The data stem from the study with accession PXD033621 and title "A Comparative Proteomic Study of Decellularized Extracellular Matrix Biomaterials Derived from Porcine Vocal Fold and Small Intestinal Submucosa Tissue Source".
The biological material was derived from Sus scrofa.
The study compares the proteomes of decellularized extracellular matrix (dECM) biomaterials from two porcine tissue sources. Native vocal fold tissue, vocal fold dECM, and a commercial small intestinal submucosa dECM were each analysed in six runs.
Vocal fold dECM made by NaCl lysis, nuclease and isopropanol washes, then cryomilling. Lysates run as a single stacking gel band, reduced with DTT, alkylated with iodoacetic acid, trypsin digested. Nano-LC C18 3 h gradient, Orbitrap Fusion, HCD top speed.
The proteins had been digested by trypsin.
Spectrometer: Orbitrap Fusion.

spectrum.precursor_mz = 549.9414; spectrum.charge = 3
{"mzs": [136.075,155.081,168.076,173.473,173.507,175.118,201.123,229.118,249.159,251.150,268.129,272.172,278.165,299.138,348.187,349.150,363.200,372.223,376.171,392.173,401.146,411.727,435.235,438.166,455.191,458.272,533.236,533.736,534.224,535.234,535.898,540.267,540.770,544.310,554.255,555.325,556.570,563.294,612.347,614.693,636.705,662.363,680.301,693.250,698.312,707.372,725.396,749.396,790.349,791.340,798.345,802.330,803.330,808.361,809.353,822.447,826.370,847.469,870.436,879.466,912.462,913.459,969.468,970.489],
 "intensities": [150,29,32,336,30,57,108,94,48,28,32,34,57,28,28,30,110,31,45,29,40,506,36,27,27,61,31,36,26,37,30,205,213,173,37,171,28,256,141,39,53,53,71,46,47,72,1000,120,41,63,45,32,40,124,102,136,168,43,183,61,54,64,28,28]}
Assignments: 175.118 y1 +R; 458.272 y4 +P[Oxidation]GL; 555.325 y5 +P; 278.165 y5^2; 612.347 y6 +G; 725.396 y7 +P[Oxidation]; 363.200 y7^2; 822.447 y8 +P; 411.727 y8^2; 879.466 y9 +G; 155.081 b2 +GP; 455.191 b5 +NGE; 554.255 b6 +V; 698.312 b8 +GS; 826.370 b10 +AG; 438.166 b5-NH3; 680.301 b8-H2O; 808.361 b10-H2O; 809.353 b10-NH3; 201.123 int(EV-CO); 229.118 int(EV); 268.129 int(GPP[Oxidation])
Shortlist:
1) GPNGEVGSAGPP[Oxidation]GPP[Oxidation]GLR - 75%
2) another sequence or form - 25%
Observed mass: 1646.802 Da